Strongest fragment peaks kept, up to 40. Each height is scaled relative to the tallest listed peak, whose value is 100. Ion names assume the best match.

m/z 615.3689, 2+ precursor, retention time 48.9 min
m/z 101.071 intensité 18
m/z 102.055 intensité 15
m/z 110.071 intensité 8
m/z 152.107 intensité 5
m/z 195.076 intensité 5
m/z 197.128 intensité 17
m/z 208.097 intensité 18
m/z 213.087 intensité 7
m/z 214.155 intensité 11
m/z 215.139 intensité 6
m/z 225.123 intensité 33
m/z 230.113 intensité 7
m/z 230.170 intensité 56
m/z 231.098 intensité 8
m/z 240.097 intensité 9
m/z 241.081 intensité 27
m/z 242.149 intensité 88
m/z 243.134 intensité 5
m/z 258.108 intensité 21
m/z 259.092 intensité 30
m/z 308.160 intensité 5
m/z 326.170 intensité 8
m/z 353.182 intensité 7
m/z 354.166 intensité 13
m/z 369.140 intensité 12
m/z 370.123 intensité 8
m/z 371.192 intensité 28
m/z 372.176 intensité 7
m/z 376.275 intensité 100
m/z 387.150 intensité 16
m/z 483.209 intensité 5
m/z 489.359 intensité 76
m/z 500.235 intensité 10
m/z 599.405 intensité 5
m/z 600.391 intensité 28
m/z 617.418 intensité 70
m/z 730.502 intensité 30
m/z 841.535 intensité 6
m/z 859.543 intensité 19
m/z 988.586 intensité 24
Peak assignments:
- 376.28: y_1
- 489.36: y_2
- 617.42: y_3
- 730.50: y_4
- 859.54: y_5
- 988.59: y_6
- 242.15: b_2
- 371.19: b_3
- 500.24: b_4
- 599.41: y_3-H2O
- 600.39: y_3-NH3
- 841.54: y_5-H2O
- 225.12: b_2-NH3
- 353.18: b_3-H2O
- 354.17: b_3-NH3
- 483.21: b_4-NH3
- 214.16: a_2
- 215.14: int EI-CO
- 230.11: int QE-CO
- 231.10: int EE-CO
- 240.10: int QE-H2O
- 241.08: int EE-H2O
- 243.13: int EI
- 258.11: int QE
- 259.09: int EE
- 369.14: int QEE-H2O
- 372.18: int EEI
- 387.15: int QEE
- 101.07: imm. Q
- 102.06: imm. E
- 230.17: tag ion
Best hit: LQEEIQLK(+229.16) 0.99
Modified residues: a TMT 6/10/11-plex tag on K8
Molecular formula: C52[13C]4H97N12[15N]O17
Monoisotopic mass: 1228.7230 Da
Precursor mass error: +0.2 ppm
Intensity explained: 91%
Backbone bonds with an ion: 6 of 7
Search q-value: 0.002
Species: Oryctolagus cuniculus
Neutral mass: 1228.723 Da
Order not shown by the fragments: L1-Q2

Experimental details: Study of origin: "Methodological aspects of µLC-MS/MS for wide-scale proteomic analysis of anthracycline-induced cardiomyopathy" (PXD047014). The sample analysed here came from Oryctolagus cuniculus. Experimental condition: strain: New Zealand White; material: left ventricular myocardium; tmt channels: daunorubicin-treated and saline control, 3 animals each. Digestion protease: trypsin. Run on Q Exactive, fragmented with HCD.